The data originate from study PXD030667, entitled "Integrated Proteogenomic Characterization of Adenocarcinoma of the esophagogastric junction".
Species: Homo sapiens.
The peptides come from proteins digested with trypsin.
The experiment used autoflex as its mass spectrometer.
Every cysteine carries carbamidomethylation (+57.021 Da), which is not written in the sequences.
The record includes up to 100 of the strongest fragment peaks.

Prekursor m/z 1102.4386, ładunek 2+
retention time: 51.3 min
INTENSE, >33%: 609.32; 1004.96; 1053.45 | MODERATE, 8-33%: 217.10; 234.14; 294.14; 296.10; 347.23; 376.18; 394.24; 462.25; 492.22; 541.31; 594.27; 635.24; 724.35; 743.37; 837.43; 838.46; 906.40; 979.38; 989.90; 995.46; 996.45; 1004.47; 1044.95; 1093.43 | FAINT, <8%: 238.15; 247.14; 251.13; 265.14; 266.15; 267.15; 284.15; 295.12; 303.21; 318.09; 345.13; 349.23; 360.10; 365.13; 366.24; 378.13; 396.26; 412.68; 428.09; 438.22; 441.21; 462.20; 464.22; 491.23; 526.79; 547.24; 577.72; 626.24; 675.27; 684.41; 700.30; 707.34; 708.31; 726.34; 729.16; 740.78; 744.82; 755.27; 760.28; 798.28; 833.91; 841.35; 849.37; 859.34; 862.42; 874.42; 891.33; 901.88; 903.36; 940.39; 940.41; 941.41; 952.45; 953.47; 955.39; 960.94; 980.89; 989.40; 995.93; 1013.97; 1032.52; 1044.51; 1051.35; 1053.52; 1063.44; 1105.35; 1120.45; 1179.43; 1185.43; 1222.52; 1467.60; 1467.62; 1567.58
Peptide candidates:
1) KS[Phospho]PVFSDEDS[Phospho]DLDFDISK [high]
2) KS[Phospho]PVFS[Phospho]DEDSDLDFDISK [very low]
Same sequence; the site is what is uncertain.
Mods: phosphorylation on S2 and phosphorylation on S10 | Calculated monoisotopic mass: 2202.8647 Da | Mass error: -0.9 ppm | Intensity explained: 45% | Backbone bonds with an ion: 10 of 17
Labelled peaks, assuming the first: 234.14 is y2 | 247.14 is int. VF | 296.10 is b2 | 347.23 is y3 | 376.18 is int. LDF | 378.13 is int. DFD | 394.24 is b4-H3PO4 | 462.25 is y4 | 464.22 is a4 | 492.22 is b4 | 541.31 is b5-H3PO4 | 577.72 is b10-H3PO4++ | 609.32 is y5 | 635.24 is b11-H3PO4++ | 708.31 is b6-H2O | 724.35 is y6 | 743.37 is b7-H3PO4 | 798.28 is b13++ | 837.43 is y7 | 841.35 is b7 | 952.45 is y8 | 989.40 is y17-H3PO4++ | 1053.45 is parent-H3PO4++ | 1093.43 is parent-H2O++ | 1467.60 is y13-H3PO4